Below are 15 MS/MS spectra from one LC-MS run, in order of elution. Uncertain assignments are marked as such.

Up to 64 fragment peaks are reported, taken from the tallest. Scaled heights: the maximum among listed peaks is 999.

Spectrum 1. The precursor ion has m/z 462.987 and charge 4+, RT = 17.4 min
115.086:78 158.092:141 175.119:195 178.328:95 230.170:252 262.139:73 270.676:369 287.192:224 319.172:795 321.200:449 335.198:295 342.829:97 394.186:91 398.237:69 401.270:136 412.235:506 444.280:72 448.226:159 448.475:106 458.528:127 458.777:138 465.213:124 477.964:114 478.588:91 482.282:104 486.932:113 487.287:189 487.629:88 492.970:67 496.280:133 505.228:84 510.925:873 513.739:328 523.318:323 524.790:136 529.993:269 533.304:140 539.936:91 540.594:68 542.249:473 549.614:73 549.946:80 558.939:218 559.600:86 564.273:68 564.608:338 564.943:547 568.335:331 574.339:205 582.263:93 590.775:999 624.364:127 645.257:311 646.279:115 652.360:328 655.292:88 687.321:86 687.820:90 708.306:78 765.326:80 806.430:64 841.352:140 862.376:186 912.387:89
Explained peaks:
- 158.092: y1-NH3
- 175.119: y1
- 230.170: tag ion
- 270.676: b3²⁺
- 287.192: b1
- 319.172: y3
- 335.198: b4²⁺
- 342.829: y11³⁺
- 394.186: y13³⁺
- 412.235: b6²⁺
- 465.213: y10²⁺
- 496.280: b8²⁺
- 505.228: y11-NH3²⁺
- 510.925: b14³⁺
- 513.739: y11²⁺
- 523.318: b3-NH3
- 524.790: b9²⁺
- 539.936: b15³⁺
- 542.249: y12²⁺
- 558.939: b16³⁺
- 582.263: y13-NH3²⁺
- 590.775: y13²⁺
- 645.257: y7
- 652.360: b4-NH3
- 655.292: y14²⁺
- 806.430: b6-NH3
- 841.352: y9-NH3
- 912.387: y10-NH3
Top candidate: [TMT6plex]-GPREPGPAGRGD[Dehydrated]GDSGR [tentative]; alternatively [TMT6plex]-GPREPGPAGRGDGD[Dehydrated]SGR [tentative]
Positional isomers that this scan does not fully resolve.

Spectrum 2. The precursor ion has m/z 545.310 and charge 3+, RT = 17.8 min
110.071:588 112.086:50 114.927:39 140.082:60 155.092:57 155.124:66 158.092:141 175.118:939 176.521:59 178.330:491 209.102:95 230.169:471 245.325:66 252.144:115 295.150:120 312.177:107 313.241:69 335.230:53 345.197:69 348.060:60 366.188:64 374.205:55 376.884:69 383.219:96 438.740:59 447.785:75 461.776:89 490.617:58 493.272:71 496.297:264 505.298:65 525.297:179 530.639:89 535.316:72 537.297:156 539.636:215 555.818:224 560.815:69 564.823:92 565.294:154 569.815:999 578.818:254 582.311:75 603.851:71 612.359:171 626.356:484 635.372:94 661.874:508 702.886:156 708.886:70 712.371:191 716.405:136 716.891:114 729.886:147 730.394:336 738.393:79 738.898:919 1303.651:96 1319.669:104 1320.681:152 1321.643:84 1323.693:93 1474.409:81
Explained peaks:
- 110.071: imm H
- 112.086: imm R-NH3
- 158.092: y1-NH3
- 175.118: y1
- 209.102: internal AH
- 230.169: tag ion
- 295.150: y2-NH3
- 312.177: y2
- 345.197: b1
- 366.188: y3-NH3
- 383.219: y3
- 461.776: b4²⁺
- 496.297: y4
- 505.298: b5²⁺
- 535.316: y7²⁺
- 537.297: a3
- 539.636: parent-NH3³⁺
- 560.815: b6-H2O²⁺
- 565.294: b3
- 569.815: b6²⁺
- 603.851: y8²⁺
- 626.356: b7²⁺
- 661.874: b8²⁺
- 712.371: y6
- 730.394: b9²⁺
Top candidate: [TMT6plex]-DT[Dehydrated]HK[TMT6plex]SEIAHR [fair]; alternatively [TMT6plex]-D[Dehydrated]THK[TMT6plex]SEIAHR [speculative]
Positional isomers that this scan does not fully resolve.

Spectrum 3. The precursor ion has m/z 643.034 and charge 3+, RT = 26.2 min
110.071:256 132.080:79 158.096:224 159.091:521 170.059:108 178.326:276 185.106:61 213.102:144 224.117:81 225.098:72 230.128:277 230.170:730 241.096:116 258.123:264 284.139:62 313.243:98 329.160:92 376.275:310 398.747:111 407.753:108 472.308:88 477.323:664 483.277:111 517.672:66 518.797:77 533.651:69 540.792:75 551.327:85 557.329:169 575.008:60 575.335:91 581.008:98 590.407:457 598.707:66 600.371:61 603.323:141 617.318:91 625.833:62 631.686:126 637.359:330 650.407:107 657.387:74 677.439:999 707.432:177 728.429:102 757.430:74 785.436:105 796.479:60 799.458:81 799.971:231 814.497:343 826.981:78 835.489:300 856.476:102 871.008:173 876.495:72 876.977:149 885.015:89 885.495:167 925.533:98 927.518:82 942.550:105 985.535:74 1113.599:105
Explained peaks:
- 110.071: imm H
- 159.091: imm W
- 225.098: internal HS
- 230.128: a2
- 230.170: tag ion
- 258.123: b2
- 329.160: b3
- 376.275: y1
- 398.747: y5-H2O²⁺
- 407.753: y5²⁺
- 472.308: internal NK[TMT6plex]
- 477.323: y2
- 533.651: y10³⁺
- 557.329: y11³⁺
- 581.008: y12³⁺
- 590.407: y3
- 617.318: b9-NH3²⁺
- 625.833: b9²⁺
- 637.359: parent-NH3³⁺
- 650.407: y7²⁺
- 657.387: internal GQNK[TMT6plex]
- 677.439: y4
- 707.432: y8²⁺
- 728.429: internal QNK[TMT6plex]Q
- 796.479: y5-H2O
- 799.971: y10²⁺
- 814.497: y5
- 826.981: y11-NH3²⁺
- 835.489: y11²⁺
- 871.008: y12²⁺
- 925.533: y6-NH3
- 942.550: y6
- 985.535: b7
- 1113.599: b8
Top candidate: WAAGQNK[TMT6plex]QHSITK[TMT6plex] [firm]
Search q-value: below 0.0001 | Stretches of unproven order: G4-Q5

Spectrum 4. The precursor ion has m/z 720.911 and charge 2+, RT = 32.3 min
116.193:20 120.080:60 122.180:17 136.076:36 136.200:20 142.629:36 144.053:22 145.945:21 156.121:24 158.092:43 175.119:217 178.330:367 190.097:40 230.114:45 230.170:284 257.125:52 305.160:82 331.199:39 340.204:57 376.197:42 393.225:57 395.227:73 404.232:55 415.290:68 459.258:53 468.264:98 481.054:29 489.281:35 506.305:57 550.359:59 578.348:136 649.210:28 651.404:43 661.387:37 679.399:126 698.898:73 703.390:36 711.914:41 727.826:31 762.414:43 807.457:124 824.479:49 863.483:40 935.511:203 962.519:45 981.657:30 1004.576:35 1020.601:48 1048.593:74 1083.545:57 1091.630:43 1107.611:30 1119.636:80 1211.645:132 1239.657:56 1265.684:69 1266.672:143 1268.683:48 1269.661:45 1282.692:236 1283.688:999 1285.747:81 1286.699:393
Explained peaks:
- 120.080: imm F
- 136.076: imm Y
- 158.092: y1-NH3
- 175.119: y1
- 230.170: tag ion
- 305.160: y2-NH3
- 376.197: y3-NH3
- 393.225: y3
- 395.227: b5-H2O²⁺
- 404.232: b5²⁺
- 415.290: b2
- 459.258: b6-H2O²⁺
- 468.264: b6²⁺
- 489.281: y4-NH3
- 506.305: y4
- 550.359: a3
- 578.348: b3
- 651.404: a4
- 661.387: b4-H2O
- 679.399: b4
- 711.914: parent-H2O²⁺
- 762.414: y6
- 807.457: b5
- 863.483: y7
- 935.511: b6
- 1020.601: a7
- 1048.593: b7
- 1083.545: y9
- 1119.636: b8
Top candidate: [TMT6plex]-KGYTQQLAFR [fair]; alternatively K[TMT6plex]GYTQQLAFR [speculative]
Positional isomers that this scan does not fully resolve.

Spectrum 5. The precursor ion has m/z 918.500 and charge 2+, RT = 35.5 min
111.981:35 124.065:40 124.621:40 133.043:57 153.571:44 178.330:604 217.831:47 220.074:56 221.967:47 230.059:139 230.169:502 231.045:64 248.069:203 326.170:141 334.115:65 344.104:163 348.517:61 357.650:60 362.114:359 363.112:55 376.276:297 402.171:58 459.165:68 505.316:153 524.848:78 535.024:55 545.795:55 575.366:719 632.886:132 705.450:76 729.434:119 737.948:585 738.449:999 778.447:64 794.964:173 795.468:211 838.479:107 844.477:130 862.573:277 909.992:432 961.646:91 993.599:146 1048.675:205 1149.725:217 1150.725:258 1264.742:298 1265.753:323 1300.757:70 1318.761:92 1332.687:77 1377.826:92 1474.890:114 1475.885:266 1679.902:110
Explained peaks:
- 133.043: a1
- 220.074: a2
- 230.059: b2-H2O
- 230.169: tag ion
- 248.069: b2
- 326.170: internal PLD
- 334.115: a3
- 344.104: b3-H2O
- 362.114: b3
- 376.276: y1
- 459.165: b4
- 505.316: y2
- 575.366: y6²⁺
- 632.886: y7²⁺
- 729.434: y9-NH3²⁺
- 737.948: y9²⁺
- 738.449: y9²⁺ M+1
- 794.964: y10²⁺
- 795.468: y10²⁺ M+1
- 838.479: y11²⁺
- 862.573: y3
- 909.992: parent-NH3²⁺
- 961.646: y4
- 1048.675: y5
- 1149.725: y6
- 1150.725: y6 M+1
- 1264.742: y7
- 1265.753: y7 M+1
- 1377.826: y8
- 1474.890: y9
Top candidate: C[Carbamidomethyl]SNPLDTSVK[TMT6plex]EK[TMT6plex] [firm]
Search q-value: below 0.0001 | Stretches of unproven order: none

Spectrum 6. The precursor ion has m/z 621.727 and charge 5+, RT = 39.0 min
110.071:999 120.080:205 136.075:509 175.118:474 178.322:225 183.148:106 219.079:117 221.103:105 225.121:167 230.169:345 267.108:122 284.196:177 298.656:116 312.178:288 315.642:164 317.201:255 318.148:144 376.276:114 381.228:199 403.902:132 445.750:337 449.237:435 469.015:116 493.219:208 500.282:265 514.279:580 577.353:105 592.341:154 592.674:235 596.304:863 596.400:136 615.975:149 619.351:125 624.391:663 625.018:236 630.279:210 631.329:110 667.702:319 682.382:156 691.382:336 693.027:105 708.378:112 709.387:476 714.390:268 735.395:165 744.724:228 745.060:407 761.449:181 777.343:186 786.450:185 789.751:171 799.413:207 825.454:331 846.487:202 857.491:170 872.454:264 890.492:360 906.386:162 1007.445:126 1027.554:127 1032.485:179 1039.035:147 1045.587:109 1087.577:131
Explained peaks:
- 110.071: imm H
- 120.080: imm F
- 136.075: imm Y
- 175.118: y1
- 225.121: y3²⁺
- 230.169: tag ion
- 267.108: internal HE
- 298.656: y4²⁺
- 312.178: y2
- 317.201: b1
- 381.228: b5²⁺
- 445.750: b6²⁺
- 449.237: y3
- 514.279: b7²⁺
- 596.304: y4
- 596.400: a4
- 619.351: b9²⁺
- 624.391: b4
- 625.018: b12³⁺
- 667.702: b13³⁺
- 691.382: b14³⁺
- 693.027: y14³⁺
- 709.387: y5
- 744.724: b15³⁺
- 745.060: b15³⁺ M+1
- 761.449: b5
- 846.487: internal PLYK[TMT6plex]D
- 872.454: y6
- 890.492: b6
- 1027.554: b7
- 1032.485: y7
- 1039.035: y14²⁺
Top candidate: [TMT6plex]-SPPLHEHPLYK[TMT6plex]DQAC[Carbamidomethyl]YIFHHR with an M+1 precursor [firm]
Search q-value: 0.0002 | Stretches of unproven order: P2-L4, P8-L9, Y10-D12

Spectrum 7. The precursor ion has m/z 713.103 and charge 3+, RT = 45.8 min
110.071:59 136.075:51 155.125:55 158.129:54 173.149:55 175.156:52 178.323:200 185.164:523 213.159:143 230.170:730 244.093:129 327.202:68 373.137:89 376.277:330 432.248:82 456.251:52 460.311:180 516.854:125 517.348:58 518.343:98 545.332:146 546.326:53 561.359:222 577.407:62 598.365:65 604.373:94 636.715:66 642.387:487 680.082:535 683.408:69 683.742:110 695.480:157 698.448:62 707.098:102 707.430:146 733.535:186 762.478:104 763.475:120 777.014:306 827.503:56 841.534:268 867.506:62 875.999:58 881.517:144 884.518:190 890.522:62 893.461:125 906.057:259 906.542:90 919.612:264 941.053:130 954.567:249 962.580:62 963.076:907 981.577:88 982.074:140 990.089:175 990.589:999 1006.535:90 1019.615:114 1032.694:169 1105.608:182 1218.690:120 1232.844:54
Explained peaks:
- 136.075: imm Y
- 185.164: a2
- 213.159: b2
- 230.170: tag ion
- 244.093: internal NE
- 327.202: b3
- 373.137: internal NEE
- 376.277: y1
- 456.251: b4
- 460.311: y3²⁺
- 516.854: y4²⁺
- 604.373: y8³⁺
- 642.387: y9³⁺
- 680.082: y10³⁺
- 695.480: y5²⁺
- 707.098: parent-H2O³⁺
- 707.430: parent-NH3³⁺
- 733.535: y2
- 777.014: y6²⁺
- 841.534: y7²⁺
- 881.517: b10²⁺
- 906.057: y8²⁺
- 919.612: y3
- 954.567: y9-NH3²⁺
- 963.076: y9²⁺
- 1019.615: y10²⁺
- 1032.694: y4
- 1105.608: b7
- 1218.690: b8
Top candidate: VINEEYK[TMT6plex]IWK[TMT6plex]K[TMT6plex] [firm]
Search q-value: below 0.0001 | Stretches of unproven order: none

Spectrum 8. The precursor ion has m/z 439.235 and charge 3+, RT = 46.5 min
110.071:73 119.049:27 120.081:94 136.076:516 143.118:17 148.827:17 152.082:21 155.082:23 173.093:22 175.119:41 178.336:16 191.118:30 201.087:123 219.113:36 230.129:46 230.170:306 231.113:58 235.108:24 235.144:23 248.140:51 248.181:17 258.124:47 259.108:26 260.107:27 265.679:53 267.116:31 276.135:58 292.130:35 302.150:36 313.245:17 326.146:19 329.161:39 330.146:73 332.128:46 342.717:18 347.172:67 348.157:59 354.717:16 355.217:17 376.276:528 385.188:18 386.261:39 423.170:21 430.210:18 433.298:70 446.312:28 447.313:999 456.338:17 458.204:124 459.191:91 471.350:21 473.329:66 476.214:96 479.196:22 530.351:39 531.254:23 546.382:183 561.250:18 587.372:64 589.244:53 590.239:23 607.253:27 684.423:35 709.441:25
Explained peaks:
- 120.081: imm F
- 136.076: imm Y
- 173.093: internal AE-CO
- 191.118: internal FA-CO
- 201.087: internal AE
- 219.113: internal FA
- 230.170: tag ion
- 248.140: a2
- 258.124: b2-H2O
- 259.108: b2-NH3
- 276.135: b2
- 329.161: b3-H2O
- 330.146: b3-NH3
- 332.128: internal AEM
- 347.172: b3
- 348.157: internal FAE
- 376.276: y1
- 447.313: y2
- 458.204: b4-H2O
- 459.191: b4-NH3
- 476.214: b4
- 479.196: internal FAEM
- 546.382: y3
- 589.244: b5-H2O
- 607.253: b5
- 709.441: y4
Top candidate: QFAEMYVAK[TMT6plex] [firm]
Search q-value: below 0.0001 | Stretches of unproven order: Q1-F2

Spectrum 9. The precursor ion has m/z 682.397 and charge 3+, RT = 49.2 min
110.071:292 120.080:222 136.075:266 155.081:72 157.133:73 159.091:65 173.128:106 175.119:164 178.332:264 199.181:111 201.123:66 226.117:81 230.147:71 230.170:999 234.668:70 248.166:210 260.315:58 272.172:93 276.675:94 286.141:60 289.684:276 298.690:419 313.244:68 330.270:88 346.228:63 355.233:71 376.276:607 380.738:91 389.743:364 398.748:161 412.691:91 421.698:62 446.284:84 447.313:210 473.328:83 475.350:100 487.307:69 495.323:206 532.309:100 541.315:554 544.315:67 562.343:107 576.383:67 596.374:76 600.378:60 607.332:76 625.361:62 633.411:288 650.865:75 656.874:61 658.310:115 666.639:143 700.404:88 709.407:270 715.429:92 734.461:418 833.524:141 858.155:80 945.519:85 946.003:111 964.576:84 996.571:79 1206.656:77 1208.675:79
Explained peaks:
- 110.071: imm H
- 173.128: internal LS-CO
- 201.123: internal LS
- 230.170: tag ion
- 248.166: b2²⁺
- 286.141: internal IGD
- 289.684: b3-H2O²⁺
- 298.690: b3²⁺
- 330.270: a1
- 346.228: b4-H2O²⁺
- 355.233: b4²⁺
- 376.276: y1
- 389.743: b5-H2O²⁺
- 398.748: b5²⁺
- 446.284: b6-H2O²⁺
- 475.350: y2
- 495.323: b2
- 532.309: b8-H2O²⁺
- 541.315: b8²⁺
- 576.383: y3
- 596.374: b3
- 625.361: y10²⁺
- 633.411: y4
- 734.461: y5
- 833.524: y6
- 964.576: y7
Top candidate: [TMT6plex]-KHTLSIGDMVTGTVK[TMT6plex] [good]; alternatively K[TMT6plex]HTLSIGDMVTGTVK[TMT6plex] [speculative]
Positional isomers that this scan does not fully resolve.
Stretches of unproven order: K1-H2, I6-D8

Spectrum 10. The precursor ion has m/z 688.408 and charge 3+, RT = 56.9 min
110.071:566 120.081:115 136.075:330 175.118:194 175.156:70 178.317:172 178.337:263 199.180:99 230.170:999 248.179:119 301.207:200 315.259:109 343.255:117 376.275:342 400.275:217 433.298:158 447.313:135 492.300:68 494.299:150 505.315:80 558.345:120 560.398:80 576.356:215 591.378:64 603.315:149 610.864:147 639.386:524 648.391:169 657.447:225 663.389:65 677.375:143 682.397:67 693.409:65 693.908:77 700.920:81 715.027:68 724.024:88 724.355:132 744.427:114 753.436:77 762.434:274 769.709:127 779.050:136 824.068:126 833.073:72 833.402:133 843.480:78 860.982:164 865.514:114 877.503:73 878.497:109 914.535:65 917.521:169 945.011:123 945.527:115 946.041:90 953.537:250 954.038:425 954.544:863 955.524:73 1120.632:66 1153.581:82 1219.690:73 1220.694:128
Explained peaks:
- 230.170: tag ion
- 315.259: a1
- 343.255: b1
- 376.275: y1
- 433.298: y2
- 558.345: b3
- 610.864: y7²⁺
- 663.389: y4
- 682.397: parent-H2O³⁺
- 700.920: b8²⁺
- 744.427: b4
- 753.436: y9²⁺
- 860.982: y11²⁺
- 914.535: b6
Top candidate: [TMT6plex]-INTWVAEK[TMT6plex]TEGK[TMT6plex] [firm]
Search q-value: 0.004 | Specificity: one end was not made by the enzyme | Stretches of unproven order: N2-T3, E7-K8, T9-E10

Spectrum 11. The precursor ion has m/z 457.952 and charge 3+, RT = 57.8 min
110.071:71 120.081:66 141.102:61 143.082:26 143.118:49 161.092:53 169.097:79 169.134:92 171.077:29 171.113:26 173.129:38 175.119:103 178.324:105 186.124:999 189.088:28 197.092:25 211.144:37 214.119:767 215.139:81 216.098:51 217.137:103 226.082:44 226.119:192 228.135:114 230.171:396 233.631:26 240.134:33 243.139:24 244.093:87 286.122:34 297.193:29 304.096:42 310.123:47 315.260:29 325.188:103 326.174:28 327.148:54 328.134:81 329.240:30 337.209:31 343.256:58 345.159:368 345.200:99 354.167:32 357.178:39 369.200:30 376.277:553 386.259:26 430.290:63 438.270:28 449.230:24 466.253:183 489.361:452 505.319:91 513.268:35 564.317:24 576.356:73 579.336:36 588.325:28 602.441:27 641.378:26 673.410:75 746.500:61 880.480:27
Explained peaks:
- 161.092: a2
- 171.077: b2-H2O
- 189.088: b2
- 230.171: tag ion
- 376.277: y1
- 489.361: y2
- 513.268: b5
- 602.441: y3
- 746.500: y5
Top candidate: TSPQVLGSILK[TMT6plex] [firm]
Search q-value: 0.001 | Stretches of unproven order: T1-S2, P3-V5, G7-S8

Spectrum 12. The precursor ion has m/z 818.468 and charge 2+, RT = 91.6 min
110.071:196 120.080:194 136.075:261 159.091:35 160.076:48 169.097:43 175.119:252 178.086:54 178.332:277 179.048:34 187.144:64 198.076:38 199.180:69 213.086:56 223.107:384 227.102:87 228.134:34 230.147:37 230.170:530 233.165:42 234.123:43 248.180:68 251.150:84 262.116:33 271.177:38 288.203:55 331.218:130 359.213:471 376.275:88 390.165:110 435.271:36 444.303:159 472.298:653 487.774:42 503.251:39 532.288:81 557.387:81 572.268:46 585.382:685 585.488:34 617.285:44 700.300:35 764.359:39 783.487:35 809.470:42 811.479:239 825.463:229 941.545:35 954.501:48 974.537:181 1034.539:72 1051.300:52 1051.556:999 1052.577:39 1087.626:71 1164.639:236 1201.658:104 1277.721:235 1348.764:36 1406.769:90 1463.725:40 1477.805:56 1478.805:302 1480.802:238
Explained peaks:
- 120.080: imm F
- 136.075: imm Y
- 175.119: y1
- 227.102: internal PE
- 228.134: internal LN
- 230.170: tag ion
- 234.123: internal NF-CO
- 262.116: internal NF
- 271.177: y2-NH3
- 288.203: y2
- 331.218: a1
- 359.213: b1
- 390.165: internal PEY
- 435.271: y3
- 444.303: a2
- 472.298: b2
- 503.251: internal IPEY
- 532.288: y4-NH3
- 557.387: a3
- 585.382: b3
- 764.359: internal PEYLNF
- 809.470: parent-H2O²⁺
- 811.479: b5
- 825.463: y6
- 954.501: y7
- 974.537: b6
- 1034.539: y8-NH3
- 1051.556: y8
- 1087.626: b7
- 1164.639: y9
- 1201.658: b8
- 1277.721: y10
Top candidate: [TMT6plex]-ELIPEYLNFIR [firm]
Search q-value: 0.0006 | Specificity: one end was not made by the enzyme | Stretches of unproven order: none

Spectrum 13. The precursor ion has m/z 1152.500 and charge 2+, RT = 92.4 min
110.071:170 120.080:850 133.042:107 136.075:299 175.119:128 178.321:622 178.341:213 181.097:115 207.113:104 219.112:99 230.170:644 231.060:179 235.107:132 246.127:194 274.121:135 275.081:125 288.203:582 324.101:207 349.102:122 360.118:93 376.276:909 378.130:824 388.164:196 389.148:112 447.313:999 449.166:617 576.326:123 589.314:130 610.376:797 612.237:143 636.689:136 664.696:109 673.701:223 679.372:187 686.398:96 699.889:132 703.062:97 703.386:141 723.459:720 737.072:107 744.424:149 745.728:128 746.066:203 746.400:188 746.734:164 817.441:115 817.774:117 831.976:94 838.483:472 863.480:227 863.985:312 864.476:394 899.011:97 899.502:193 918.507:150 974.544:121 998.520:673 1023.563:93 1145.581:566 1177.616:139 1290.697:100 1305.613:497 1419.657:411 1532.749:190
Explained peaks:
- 120.080: imm F
- 133.042: imm C(cam)
- 136.075: imm Y
- 207.113: internal AY-CO
- 219.112: internal FA
- 230.170: tag ion
- 231.060: b2
- 235.107: internal AY
- 246.127: internal C[Carbamidomethyl]L-CO
- 274.121: internal C[Carbamidomethyl]L
- 275.081: internal NC[Carbamidomethyl]
- 324.101: internal YC[Carbamidomethyl]
- 360.118: b3-H2O
- 376.276: y1
- 378.130: b3
- 388.164: internal C[Carbamidomethyl]LN
- 389.148: internal C[Carbamidomethyl]DL
- 447.313: y2
- 449.166: b4
- 610.376: y3
- 612.237: b5
- 723.459: y4
- 838.483: y5
- 998.520: y6
- 1145.581: y7
- 1305.613: y8
- 1419.657: y9
- 1532.749: y10
Top candidate: DDFAYC[Carbamidomethyl]LNC[Carbamidomethyl]FC[Carbamidomethyl]DLYAK[TMT6plex] [firm]
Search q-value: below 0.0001 | Stretches of unproven order: none

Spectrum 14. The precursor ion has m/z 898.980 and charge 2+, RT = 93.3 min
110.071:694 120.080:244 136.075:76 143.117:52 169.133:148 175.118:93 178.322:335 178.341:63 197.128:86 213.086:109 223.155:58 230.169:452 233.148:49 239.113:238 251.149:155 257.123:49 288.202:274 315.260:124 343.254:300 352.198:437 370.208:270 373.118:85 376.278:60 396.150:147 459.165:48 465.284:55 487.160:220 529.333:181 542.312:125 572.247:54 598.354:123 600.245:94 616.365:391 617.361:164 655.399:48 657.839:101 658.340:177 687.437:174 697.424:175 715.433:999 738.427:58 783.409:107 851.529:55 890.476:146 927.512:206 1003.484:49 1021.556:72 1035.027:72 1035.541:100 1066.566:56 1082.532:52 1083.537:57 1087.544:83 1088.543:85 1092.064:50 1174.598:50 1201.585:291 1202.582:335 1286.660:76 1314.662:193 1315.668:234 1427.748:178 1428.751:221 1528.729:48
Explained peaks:
- 110.071: imm H
- 169.133: internal VP-CO
- 197.128: internal VP
- 213.086: internal PD
- 223.155: internal LH-CO
- 230.169: tag ion
- 233.148: y2
- 239.113: internal HT
- 251.149: internal LH
- 315.260: a1
- 343.254: b1
- 352.198: y3-H2O
- 370.208: y3
- 373.118: internal PDC[Carbamidomethyl]
- 465.284: y4-H2O
- 487.160: internal PDC[Carbamidomethyl]N
- 529.333: b2
- 598.354: b3-H2O
- 600.245: internal PDC[Carbamidomethyl]NL
- 616.365: b3
- 687.437: a4
- 697.424: b4-H2O
- 715.433: b4
- 927.512: b6
- 1082.532: y9
- 1083.537: y9 M+1
- 1087.544: b7
- 1088.543: b7 M+1
- 1201.585: b8
- 1202.582: b8 M+1
- 1314.662: b9
- 1315.668: b9 M+1
- 1427.748: b10
- 1428.751: b10 M+1
Top candidate: [TMT6plex]-LWSVPDC[Carbamidomethyl]NLLHTL [firm]
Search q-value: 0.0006 | Specificity: one end was not made by the enzyme | Stretches of unproven order: P5-D6, T12-L13

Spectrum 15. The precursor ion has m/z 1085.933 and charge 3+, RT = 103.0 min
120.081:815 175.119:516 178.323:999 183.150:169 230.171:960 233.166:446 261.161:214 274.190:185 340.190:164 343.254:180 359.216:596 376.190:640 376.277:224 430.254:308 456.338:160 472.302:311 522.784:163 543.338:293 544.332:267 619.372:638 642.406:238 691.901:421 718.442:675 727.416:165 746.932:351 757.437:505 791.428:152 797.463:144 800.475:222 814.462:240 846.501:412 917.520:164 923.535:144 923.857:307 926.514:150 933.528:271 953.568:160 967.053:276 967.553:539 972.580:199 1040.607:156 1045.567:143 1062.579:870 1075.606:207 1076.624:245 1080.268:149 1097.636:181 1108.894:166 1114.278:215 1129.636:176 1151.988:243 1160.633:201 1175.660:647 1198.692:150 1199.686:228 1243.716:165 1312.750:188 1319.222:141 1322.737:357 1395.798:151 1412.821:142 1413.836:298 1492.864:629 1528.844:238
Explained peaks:
- 120.081: imm F
- 175.119: y1
- 230.171: tag ion
- 340.190: internal PLE
- 359.216: b1
- 472.302: b2
- 619.372: b3
- 718.442: b4
- 746.932: y11²⁺
- 797.463: y12²⁺
- 846.501: b5
- 933.528: b6
- 967.053: y15²⁺
- 967.553: y15²⁺ M+1
- 1045.567: b7-NH3
- 1062.579: b7
- 1175.660: b8
- 1322.737: b9
- 1395.798: y10
- 1492.864: y11
Top candidate: [TMT6plex]-ELFVQSEIFPLETPAFAIK[TMT6plex]EQGFR with an M+1 precursor [firm]
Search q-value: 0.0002 | Stretches of unproven order: P10-E12, A15-F23

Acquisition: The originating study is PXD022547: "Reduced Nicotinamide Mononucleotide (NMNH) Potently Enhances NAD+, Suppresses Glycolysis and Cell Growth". The biological material was derived from Homo sapiens. Sample conditions: material: cultured cells. Proteins were digested with trypsin. Fragment spectra were generated by HCD and measured on Orbitrap Fusion Lumos.